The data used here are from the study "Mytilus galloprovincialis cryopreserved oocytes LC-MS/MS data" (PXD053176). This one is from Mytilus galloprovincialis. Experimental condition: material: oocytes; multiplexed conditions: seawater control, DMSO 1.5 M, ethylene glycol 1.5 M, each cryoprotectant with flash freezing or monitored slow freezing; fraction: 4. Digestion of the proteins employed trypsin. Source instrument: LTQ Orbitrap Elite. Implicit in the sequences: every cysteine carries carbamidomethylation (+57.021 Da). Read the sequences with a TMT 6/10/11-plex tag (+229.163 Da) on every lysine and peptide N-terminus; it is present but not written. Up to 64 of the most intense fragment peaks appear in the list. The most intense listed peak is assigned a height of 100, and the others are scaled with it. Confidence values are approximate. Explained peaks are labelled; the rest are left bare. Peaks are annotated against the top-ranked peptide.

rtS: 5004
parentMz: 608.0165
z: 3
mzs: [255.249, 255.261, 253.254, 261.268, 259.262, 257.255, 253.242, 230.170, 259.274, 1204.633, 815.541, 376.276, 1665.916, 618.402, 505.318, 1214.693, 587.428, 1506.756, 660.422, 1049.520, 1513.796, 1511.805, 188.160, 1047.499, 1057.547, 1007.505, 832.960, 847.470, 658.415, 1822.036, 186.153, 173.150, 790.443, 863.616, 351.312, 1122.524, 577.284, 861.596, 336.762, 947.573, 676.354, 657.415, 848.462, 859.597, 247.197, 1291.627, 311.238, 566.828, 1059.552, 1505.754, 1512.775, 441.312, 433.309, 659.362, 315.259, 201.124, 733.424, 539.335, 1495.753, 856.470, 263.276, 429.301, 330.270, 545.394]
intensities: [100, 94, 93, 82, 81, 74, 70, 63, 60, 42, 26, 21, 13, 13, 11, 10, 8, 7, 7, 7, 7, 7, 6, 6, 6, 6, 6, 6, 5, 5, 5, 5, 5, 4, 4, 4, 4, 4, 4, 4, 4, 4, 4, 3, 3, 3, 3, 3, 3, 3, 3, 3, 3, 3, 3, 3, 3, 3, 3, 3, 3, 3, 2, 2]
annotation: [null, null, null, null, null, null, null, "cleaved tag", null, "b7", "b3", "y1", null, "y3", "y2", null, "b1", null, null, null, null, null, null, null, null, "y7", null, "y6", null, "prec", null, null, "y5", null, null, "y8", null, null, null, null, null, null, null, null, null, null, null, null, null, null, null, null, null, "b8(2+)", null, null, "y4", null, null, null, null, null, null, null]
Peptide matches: {"KLDCGGDLEK": "fairly confident, 90%"}
Monoisotopic mass: 1821.0275 Da
Precursor error: +0.1 ppm
Bond coverage: 9 of 9
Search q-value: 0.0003
Neutral mass: 1821.028 Da